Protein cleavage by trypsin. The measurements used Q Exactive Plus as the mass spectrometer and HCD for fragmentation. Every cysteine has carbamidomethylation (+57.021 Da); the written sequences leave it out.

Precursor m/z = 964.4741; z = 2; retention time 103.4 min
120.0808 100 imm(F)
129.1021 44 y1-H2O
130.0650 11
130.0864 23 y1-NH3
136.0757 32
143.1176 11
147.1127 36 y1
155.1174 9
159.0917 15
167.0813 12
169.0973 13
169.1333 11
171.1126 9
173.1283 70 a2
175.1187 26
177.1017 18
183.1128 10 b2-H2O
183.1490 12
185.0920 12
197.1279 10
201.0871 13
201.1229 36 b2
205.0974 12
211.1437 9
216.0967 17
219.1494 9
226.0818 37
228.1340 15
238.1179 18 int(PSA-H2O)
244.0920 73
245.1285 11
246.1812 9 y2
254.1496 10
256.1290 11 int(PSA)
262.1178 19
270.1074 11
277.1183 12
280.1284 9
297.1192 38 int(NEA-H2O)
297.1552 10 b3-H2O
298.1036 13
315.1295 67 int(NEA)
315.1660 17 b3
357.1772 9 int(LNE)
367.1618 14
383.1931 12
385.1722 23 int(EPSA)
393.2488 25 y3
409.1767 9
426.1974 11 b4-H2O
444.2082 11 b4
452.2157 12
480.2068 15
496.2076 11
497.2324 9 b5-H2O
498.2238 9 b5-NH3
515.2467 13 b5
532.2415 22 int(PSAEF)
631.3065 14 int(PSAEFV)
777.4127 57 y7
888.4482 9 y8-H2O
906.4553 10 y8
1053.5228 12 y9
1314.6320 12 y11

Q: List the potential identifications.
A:
1. SLNEAVNFFEPSAEFVK, probability 0.99

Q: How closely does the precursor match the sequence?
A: Against the calculated m/z of 964.4754, the error is -1.4 ppm.

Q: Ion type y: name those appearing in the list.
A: y1, y2, y3, y7, y8, y9 and y11.

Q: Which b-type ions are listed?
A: b2, b3, b4 and b5.